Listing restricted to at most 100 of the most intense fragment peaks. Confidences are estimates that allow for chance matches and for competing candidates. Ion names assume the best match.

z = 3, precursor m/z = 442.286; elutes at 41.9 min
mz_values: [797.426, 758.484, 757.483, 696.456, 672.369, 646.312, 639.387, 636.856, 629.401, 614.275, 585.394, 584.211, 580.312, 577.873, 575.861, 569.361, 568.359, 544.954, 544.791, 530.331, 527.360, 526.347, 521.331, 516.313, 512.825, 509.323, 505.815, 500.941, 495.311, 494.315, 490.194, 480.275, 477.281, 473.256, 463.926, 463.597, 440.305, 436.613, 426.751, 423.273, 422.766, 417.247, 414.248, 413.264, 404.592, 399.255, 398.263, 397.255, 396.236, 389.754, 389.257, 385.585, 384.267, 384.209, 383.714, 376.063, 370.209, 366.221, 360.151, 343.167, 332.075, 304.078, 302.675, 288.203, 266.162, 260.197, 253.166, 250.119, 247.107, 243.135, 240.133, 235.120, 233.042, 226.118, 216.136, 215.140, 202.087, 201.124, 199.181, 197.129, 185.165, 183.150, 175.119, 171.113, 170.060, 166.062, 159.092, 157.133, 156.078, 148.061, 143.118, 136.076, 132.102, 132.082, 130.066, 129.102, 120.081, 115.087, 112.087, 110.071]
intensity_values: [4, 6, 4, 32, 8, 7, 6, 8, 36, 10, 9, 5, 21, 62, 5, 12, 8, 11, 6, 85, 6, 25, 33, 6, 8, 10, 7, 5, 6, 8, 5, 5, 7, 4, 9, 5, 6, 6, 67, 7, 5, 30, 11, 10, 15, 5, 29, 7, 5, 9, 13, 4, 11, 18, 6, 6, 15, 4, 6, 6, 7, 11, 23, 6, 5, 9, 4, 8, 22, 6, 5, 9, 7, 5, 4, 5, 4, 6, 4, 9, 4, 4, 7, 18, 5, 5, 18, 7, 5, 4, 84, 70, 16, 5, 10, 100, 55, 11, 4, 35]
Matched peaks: y4 at 530.331 | a2 at 143.118 | y9^2 at 577.873 | y5 at 629.401 | y8^2 at 521.331 | b6 at 696.456 | y3 at 417.247 | b7^2 at 398.263 | internal-IRQK at 526.347 | b2 at 171.113 | y1 at 132.102 | b7-H2O^2 at 389.257 | y9-NH3^2 at 569.361 | internal-RQK at 413.264 | b7-NH3^2 at 389.754 | b5 at 568.359 | y8-NH3^2 at 512.825 | b4-NH3 at 423.273 | y2 at 288.203 | precursor-NH3^3 at 436.613 | b4 at 440.305 | immonium R-NH3 at 112.087 | y9^3 at 385.585
Sequence: GLIRQKVLERL (confidence 99%)
Modifications: none
Chemical formula: C59H109N19O15
Protein: Ubiquitin-conjugating enzyme E2 Z (UBE2Z, Q9H832)
Location: 318-328
Neutral mass: 1323.836 Da
Residues the ladder does not order: G1-L2

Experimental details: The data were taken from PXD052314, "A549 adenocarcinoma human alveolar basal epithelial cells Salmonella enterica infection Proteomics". Species in the dataset: Escherichia coli and Homo sapiens. A549 cells infected with Salmonella enterica; MAPP proteasome-peptide isolation, proteasome pull-down and whole-cell extract; trypsin digestion for shotgun; label-free LC-MS/MS on Orbitrap Exploris 480. Sample details: strain: A549; material: cells. Protease: none. Data were collected with HCD fragmentation on Orbitrap Exploris 480.